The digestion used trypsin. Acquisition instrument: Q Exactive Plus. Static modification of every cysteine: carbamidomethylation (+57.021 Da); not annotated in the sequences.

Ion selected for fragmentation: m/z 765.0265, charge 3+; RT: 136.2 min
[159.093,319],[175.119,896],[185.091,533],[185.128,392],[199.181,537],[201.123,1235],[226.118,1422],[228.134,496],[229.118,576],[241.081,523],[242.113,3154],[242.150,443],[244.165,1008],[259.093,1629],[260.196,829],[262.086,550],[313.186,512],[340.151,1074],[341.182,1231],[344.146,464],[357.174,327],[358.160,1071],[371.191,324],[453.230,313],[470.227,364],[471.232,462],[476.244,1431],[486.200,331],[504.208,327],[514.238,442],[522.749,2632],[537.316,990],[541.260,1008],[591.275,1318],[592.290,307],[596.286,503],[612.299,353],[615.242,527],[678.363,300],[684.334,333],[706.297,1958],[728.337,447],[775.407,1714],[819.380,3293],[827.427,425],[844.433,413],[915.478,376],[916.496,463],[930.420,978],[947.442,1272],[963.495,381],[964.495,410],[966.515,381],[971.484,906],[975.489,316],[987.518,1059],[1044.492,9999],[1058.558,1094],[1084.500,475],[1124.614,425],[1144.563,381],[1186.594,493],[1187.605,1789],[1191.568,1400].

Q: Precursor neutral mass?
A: Mass (neutral) 2292.058 Da, computed as (m/z − 1.00728) × 3.

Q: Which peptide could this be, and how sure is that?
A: EEVLQELNM[Oxidation]FPQLDDEATR (confidence 0.99)

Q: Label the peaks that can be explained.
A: {"y1": 175.119, "int(EV-CO)": 201.123, "int(PQ)": 226.118, "int(LN)": 228.134, "int(EV)": 229.118, "b2-H2O": 241.081, "int(LQ)": 242.150, "b2": 259.093, "int(NM[Oxidation])": 262.086, "b3-H2O": 340.151, "int(LDD)": 344.146, "int(ELN)": 357.174, "b3": 358.160, "int(LQE)": 371.191, "b4-H2O": 453.230, "y4": 476.244, "int(ELNM[Oxidation])": 504.208, "y9-NH3^2+": 514.238, "y9^2+": 522.749, "y5": 591.275, "y10^2+": 596.286, "y6": 706.297, "b6": 728.337, "y7": 819.380, "y8-NH3": 930.420, "y8": 947.442, "y9": 1044.492, "b9-H2O": 1084.500, "y10": 1191.568}

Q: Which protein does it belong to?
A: Guanine nucleotide-binding protein-like 3-like protein (Gnl3l, Q6PGG6), residues 96 to 114.

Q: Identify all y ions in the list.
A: y1, y4, y5, y6, y7, y8, y9 and y10.